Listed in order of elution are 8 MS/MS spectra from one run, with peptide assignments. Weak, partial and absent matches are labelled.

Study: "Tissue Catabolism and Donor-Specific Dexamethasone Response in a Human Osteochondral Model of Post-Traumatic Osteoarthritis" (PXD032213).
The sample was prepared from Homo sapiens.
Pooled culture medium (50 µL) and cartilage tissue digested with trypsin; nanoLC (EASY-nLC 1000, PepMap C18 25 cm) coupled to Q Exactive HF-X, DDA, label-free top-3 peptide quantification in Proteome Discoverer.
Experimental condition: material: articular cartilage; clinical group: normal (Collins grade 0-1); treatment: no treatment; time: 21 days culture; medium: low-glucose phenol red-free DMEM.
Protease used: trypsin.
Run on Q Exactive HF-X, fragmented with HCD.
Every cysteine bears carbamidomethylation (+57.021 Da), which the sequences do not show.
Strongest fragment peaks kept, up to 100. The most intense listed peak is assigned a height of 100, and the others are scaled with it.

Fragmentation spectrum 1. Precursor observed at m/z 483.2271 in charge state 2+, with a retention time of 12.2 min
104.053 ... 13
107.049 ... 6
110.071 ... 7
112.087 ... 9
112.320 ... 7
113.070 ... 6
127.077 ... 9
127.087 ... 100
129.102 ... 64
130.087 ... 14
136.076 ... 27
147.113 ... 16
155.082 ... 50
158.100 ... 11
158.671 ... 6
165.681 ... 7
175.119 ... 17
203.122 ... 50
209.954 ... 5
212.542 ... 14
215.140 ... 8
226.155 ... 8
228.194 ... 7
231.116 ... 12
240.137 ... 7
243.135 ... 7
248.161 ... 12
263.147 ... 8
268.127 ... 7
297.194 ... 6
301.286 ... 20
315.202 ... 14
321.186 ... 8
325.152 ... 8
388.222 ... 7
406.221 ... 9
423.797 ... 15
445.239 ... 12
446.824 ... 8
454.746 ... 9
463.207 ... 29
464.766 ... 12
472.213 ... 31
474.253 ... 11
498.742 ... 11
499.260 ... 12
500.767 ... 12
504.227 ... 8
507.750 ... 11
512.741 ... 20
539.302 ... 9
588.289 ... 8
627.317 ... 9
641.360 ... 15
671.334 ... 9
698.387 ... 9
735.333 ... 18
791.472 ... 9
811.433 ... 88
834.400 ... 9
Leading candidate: MVM[Oxidation]NPETK (prob. 95%)
Calculated mass: 964.4358 Da
Matched intensity: 24%
Precursor neutral mass: 964.440 Da
Termini: one end was not made by the enzyme
Order taken from the database: P5-E6
Marked peaks:
m/z 104.053: imm. M
m/z 129.102: y1-H2O+
m/z 130.087: y1-NH3+
m/z 147.113: y1+
m/z 203.122: a2+
m/z 231.116: b2+
m/z 248.161: y2+
m/z 474.253: y4+
m/z 588.289: y5+
m/z 671.334: y6-CH4SO+
m/z 735.333: y6+
m/z 834.400: y7+

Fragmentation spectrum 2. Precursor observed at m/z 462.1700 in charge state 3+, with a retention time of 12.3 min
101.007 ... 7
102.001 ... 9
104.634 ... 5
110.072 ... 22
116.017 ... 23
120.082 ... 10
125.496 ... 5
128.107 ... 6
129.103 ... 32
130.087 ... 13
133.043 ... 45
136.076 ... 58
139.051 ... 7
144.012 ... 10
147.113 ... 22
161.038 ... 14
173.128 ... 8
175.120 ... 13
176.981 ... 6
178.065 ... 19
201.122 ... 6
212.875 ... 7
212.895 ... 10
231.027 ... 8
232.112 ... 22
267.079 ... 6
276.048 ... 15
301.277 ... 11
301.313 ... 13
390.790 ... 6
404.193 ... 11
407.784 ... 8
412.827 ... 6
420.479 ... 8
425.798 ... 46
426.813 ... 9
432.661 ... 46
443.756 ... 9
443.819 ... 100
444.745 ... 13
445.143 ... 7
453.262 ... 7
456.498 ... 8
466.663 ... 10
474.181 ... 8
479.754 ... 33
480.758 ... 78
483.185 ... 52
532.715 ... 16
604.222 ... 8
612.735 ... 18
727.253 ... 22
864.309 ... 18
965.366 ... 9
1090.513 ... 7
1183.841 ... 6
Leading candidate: CCVTHD[Dehydrated]CCYK (prob. 85%) or something unlisted (prob. 15%)
Calculated mass: 1383.4828 Da
Matched intensity: 40%
Precursor neutral mass: 1383.488 Da
Order taken from the database: D6-Y9
Marked peaks:
m/z 110.072: imm. H
m/z 129.103: y1-H2O+
m/z 130.087: y1-NH3+
m/z 133.043: a1+
m/z 136.076: imm. Y
m/z 147.113: y1+
m/z 432.661: y6++
m/z 456.498: precursor-NH3+++
m/z 474.181: y7-H2O++
m/z 483.185: y7++
m/z 532.715: y8++
m/z 604.222: y9-NH3++
m/z 612.735: y9++
m/z 727.253: y5+
m/z 864.309: y6+
m/z 965.366: y7+

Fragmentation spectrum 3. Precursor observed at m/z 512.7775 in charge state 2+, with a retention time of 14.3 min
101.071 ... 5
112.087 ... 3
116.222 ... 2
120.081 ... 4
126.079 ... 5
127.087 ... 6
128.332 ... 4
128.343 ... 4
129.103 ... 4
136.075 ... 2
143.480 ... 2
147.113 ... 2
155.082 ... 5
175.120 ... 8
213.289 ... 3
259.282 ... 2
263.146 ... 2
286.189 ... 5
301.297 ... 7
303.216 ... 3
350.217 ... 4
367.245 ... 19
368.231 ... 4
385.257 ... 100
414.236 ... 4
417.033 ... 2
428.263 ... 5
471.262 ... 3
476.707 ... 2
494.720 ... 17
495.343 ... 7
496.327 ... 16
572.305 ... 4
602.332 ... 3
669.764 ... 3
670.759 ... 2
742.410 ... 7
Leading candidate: GPQGLTGPP[Oxidation]GK (prob. 35%) or something unlisted (prob. 65%)
Precursor neutral mass: 1023.540 Da
Marked peaks:
m/z 101.071: imm. Q
m/z 127.087: a2+
m/z 129.103: y1-H2O+
m/z 147.113: y1+
m/z 155.082: b2+
m/z 414.236: y4+
m/z 471.262: y5+
m/z 572.305: y6+
m/z 742.410: y8+

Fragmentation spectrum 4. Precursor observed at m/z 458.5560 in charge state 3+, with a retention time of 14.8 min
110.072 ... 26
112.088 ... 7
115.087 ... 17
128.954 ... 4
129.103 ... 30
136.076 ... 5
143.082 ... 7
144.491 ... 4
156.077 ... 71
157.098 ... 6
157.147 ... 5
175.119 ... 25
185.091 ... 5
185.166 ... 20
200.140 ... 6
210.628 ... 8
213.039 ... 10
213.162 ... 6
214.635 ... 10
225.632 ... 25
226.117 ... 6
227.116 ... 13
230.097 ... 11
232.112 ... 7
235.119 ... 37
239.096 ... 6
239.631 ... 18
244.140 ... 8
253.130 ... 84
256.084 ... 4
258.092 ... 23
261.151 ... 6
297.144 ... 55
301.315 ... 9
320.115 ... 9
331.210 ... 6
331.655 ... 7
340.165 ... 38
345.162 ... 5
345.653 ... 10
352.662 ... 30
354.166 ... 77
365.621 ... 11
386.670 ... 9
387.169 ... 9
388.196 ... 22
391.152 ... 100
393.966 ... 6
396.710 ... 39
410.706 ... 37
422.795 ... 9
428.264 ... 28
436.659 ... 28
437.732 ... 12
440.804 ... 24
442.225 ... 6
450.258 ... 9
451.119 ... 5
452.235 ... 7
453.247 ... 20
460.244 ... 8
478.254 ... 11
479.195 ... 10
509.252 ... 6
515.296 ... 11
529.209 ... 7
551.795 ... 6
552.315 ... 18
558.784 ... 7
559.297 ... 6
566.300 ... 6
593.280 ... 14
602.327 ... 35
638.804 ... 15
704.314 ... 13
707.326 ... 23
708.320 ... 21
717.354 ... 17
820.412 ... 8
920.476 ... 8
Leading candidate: PCVGDKDSSPGVR (prob. 90%)
Calculated mass: 1372.6405 Da
Matched intensity: 16%
Precursor neutral mass: 1372.646 Da
Termini: one end was not made by the enzyme
Order taken from the database: G4-D5, G11-V12
Marked peaks:
m/z 112.088: imm. R-NH3
m/z 175.119: y1+
m/z 214.635: y4++
m/z 230.097: a2+
m/z 258.092: b2+
m/z 331.210: y3+
m/z 386.670: b7++
m/z 387.169: b7++ 13C
m/z 428.264: y4+
m/z 509.252: y10++
m/z 515.296: y5+
m/z 529.209: b5+
m/z 558.784: y11++
m/z 602.327: y6+
m/z 638.804: y12++
m/z 717.354: y7+

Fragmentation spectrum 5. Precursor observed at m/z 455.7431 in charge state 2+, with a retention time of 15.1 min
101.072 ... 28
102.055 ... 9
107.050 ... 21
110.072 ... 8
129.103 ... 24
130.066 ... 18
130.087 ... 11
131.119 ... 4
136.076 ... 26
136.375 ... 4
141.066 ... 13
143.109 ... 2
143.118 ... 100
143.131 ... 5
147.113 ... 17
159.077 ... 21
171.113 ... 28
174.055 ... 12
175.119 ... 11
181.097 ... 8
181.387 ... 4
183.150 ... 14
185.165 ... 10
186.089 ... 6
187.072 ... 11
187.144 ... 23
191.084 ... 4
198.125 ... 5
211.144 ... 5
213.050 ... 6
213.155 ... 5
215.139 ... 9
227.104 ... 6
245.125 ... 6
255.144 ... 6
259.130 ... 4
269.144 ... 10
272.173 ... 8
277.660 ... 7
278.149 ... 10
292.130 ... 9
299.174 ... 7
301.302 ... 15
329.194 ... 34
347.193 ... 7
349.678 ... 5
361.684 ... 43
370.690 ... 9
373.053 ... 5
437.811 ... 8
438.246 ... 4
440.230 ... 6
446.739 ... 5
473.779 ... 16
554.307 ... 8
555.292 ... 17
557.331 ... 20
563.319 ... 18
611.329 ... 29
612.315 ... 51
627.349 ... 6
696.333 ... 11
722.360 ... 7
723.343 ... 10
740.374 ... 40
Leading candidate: GIQGPQ[Deamidated]GPR (prob. 95%)
Calculated mass: 909.4668 Da
Matched intensity: 40%
Precursor neutral mass: 909.472 Da
Order taken from the database: G1-I2, P5-Q6
Marked peaks:
m/z 101.072: imm. Q
m/z 143.118: a2+
m/z 171.113: b2+
m/z 175.119: y1+
m/z 255.144: y2-NH3+
m/z 272.173: y2+
m/z 278.149: y5++
m/z 299.174: b3+
m/z 329.194: y3+
m/z 370.690: y7++
m/z 440.230: y4-H2O+
m/z 446.739: precursor-H2O++
m/z 555.292: y5+
m/z 612.315: y6+
m/z 723.343: y7-NH3+
m/z 740.374: y7+

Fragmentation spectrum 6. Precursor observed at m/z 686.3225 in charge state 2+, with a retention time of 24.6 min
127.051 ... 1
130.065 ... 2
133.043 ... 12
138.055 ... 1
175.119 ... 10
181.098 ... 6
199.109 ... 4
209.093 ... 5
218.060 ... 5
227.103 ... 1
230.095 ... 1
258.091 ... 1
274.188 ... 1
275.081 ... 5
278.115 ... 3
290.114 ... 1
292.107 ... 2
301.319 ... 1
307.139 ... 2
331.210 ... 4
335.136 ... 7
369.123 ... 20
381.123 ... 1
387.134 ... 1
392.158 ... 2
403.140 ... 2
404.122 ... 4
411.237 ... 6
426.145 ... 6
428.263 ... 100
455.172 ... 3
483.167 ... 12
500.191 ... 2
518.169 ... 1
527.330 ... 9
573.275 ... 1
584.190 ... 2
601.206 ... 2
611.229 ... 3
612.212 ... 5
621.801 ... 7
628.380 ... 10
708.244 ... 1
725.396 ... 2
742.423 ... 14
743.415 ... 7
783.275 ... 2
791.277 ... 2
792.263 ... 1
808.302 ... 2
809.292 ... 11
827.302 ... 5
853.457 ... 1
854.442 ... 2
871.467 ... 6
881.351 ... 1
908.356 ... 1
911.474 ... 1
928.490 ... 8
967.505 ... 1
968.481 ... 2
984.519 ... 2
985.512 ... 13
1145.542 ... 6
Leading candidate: EPCGGQ[Deamidated]NTVPGVR (prob. 55%) or EPCGGQN[Deamidated]TVPGVR (prob. 45%)
Too few site-determining ions to place the modification firmly.
Precursor neutral mass: 1370.630 Da
Marked peaks for the leading candidate:
m/z 133.043: imm. C(cam)
m/z 175.119: y1+
m/z 199.109: a2+
m/z 209.093: b2-H2O+
m/z 218.060: int(CG)
m/z 227.103: b2+
m/z 230.095: int(PC-CO)
m/z 258.091: int(PC)
m/z 274.188: y2+
m/z 275.081: int(CGG)
m/z 331.210: y3+
m/z 369.123: b3-H2O+
m/z 387.134: b3+
m/z 404.122: int(CGGQ[Deamidated])
m/z 411.237: y4-NH3+
m/z 426.145: b4-H2O+
m/z 428.263: y4+
m/z 483.167: b5-H2O+
m/z 527.330: y5+
m/z 573.275: y11++
m/z 612.212: b6-H2O+
m/z 621.801: y12++
m/z 628.380: y6+
m/z 725.396: y7-NH3+
m/z 742.423: y7+
m/z 827.302: b8-H2O+
m/z 853.457: y8-H2O+
m/z 854.442: y8-NH3+
m/z 871.467: y8+
m/z 928.490: y9+
m/z 967.505: y10-H2O+
m/z 968.481: y10-NH3+
m/z 985.512: y10+
m/z 1145.542: y11+

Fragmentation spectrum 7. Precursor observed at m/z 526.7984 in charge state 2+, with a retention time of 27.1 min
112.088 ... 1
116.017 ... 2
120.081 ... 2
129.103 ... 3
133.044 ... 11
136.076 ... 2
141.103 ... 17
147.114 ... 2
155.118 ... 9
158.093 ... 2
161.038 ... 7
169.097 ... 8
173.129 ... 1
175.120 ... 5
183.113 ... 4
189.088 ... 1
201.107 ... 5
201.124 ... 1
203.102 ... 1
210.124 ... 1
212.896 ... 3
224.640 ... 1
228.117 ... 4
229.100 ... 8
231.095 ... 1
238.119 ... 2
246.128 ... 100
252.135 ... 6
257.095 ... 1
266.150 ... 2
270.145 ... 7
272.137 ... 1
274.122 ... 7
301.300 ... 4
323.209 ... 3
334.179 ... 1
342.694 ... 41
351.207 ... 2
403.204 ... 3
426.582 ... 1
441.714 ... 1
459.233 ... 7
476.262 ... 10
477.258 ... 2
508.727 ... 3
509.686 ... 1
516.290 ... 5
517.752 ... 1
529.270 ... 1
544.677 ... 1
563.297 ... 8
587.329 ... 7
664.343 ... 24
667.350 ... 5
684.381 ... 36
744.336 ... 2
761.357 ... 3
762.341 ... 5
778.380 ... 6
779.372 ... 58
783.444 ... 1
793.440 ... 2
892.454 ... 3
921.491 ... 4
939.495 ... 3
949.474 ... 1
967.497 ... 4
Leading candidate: ISS[Dehydrated]VPAINNR (prob. 75%) or IS[Dehydrated]SVPAINNR (prob. 15%)
Too few site-determining ions to place the modification firmly.
Precursor neutral mass: 1051.582 Da
Marked peaks for the leading candidate:
m/z 112.088: imm. R-NH3
m/z 158.093: y1-NH3+
m/z 173.129: a2+
m/z 175.120: y1+
m/z 183.113: b2-H2O+
m/z 201.124: b2+
m/z 252.135: b3-H2O+
m/z 266.150: int(S[Dehydrated]VP)
m/z 270.145: b3+
m/z 272.137: y2-NH3+
m/z 334.179: y6-NH3++
m/z 342.694: y6++
m/z 351.207: b4-H2O+
m/z 403.204: y3+
m/z 516.290: y4+
m/z 587.329: y5+
m/z 667.350: y6-NH3+
m/z 684.381: y6+
m/z 783.444: y7+
m/z 921.491: y9-H2O+
m/z 939.495: y9+

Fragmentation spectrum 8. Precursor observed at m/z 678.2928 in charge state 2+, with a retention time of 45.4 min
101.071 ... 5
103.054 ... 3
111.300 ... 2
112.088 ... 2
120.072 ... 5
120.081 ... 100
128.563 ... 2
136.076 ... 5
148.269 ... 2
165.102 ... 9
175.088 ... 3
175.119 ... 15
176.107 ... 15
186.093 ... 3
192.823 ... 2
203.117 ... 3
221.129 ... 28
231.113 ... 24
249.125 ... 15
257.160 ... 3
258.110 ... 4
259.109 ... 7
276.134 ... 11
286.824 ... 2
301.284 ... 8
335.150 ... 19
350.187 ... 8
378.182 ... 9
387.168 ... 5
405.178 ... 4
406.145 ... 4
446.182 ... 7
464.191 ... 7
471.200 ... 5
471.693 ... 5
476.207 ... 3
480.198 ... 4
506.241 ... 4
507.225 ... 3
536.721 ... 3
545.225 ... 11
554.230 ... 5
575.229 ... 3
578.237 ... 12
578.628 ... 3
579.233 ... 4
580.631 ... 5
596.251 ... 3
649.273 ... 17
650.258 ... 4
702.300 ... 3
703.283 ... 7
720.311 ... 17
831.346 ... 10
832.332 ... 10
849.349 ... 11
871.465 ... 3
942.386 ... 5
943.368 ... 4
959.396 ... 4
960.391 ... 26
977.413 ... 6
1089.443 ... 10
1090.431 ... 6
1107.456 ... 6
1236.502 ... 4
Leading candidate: FTFQ[Ammonia-loss]EAANECR (prob. 75%) or something unlisted (prob. 25%)
Precursor neutral mass: 1354.571 Da
Marked peaks:
m/z 112.088: imm. R-NH3
m/z 120.081: imm. F
m/z 175.119: y1+
m/z 221.129: a2+
m/z 231.113: b2-H2O+
m/z 249.125: b2+
m/z 259.109: int(FQ[Ammonia-loss])
m/z 335.150: y2+
m/z 378.182: b3-H2O+
m/z 446.182: y3-H2O+
m/z 464.191: y3+
m/z 471.693: y8-H2O++
m/z 507.225: b4+
m/z 545.225: y9-H2O++
m/z 554.230: y9++
m/z 578.237: y4+
m/z 649.273: y5+
m/z 702.300: y6-H2O+
m/z 703.283: y6-NH3+
m/z 720.311: y6+
m/z 831.346: y7-H2O+
m/z 832.332: y7-NH3+
m/z 849.349: y7+
m/z 943.368: y8-NH3+
m/z 960.391: y8+
m/z 1089.443: y9-H2O+
m/z 1090.431: y9-NH3+
m/z 1107.456: y9+